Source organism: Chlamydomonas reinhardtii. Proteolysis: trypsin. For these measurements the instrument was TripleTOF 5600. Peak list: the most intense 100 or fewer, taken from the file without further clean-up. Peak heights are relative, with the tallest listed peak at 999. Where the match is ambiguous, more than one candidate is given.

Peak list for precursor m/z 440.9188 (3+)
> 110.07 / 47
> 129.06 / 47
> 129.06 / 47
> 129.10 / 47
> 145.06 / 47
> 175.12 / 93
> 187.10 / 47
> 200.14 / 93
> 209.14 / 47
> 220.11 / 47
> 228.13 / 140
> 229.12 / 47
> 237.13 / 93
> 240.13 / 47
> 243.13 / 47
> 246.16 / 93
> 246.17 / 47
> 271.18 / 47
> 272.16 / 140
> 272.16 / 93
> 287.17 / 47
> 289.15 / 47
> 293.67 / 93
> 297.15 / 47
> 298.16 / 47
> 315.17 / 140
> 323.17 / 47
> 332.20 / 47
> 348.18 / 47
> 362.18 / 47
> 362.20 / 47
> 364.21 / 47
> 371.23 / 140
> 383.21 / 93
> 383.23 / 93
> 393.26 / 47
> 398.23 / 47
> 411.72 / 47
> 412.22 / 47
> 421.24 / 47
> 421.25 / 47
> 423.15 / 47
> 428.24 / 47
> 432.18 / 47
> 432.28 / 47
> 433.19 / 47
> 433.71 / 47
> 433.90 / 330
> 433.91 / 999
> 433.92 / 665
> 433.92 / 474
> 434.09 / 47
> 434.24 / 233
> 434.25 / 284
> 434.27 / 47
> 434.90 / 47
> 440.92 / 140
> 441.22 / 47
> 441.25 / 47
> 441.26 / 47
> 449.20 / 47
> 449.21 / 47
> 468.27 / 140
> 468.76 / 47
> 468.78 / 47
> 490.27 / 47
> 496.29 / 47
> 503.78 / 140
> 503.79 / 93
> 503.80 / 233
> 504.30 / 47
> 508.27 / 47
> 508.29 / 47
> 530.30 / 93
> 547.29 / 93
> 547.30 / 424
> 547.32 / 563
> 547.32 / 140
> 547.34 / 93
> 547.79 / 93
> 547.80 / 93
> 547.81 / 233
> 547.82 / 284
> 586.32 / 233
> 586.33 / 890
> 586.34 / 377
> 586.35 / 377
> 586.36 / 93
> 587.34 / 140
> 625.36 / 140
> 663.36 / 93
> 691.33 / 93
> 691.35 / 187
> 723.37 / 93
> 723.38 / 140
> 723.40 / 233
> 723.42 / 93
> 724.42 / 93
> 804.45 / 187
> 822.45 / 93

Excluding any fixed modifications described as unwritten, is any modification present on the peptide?
Modifications to report: none.

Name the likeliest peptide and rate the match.
AGVSAIVHPGGSLR
Conf.: confident

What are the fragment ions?
y_1 = 175.12, y_6 = 586.33, y_6^2+ = 293.67, y_7 = 723.38, y_7^2+ = 362.20, y_8 = 822.45, y_9^2+ = 468.27, y_10^2+ = 503.79, y_11^2+ = 547.32, y_13^2+ = 625.36, b_4 = 315.17, y_2-NH3 = 271.18, y_8-H2O = 804.45, b_4-H2O = 297.15, b_12-H2O^2+ = 508.27, a_3 = 200.14, prec^3+ = 440.92, int(SAI) = 272.16, int(VSAI) = 371.23, int(PGGSL) = 412.22, prec^3+ M+1 = 441.25

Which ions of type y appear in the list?
y1, y6, y7, y8, y9, y10, y11 and y13.

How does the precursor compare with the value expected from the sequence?
The error is +2.7 ppm, given a calculated m/z of 440.9176.

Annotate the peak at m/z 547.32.
The peak at m/z 547.32 is assigned to y_11^2+, which represents the last 11 residues (SAIVHPGGSLR), charge 2+.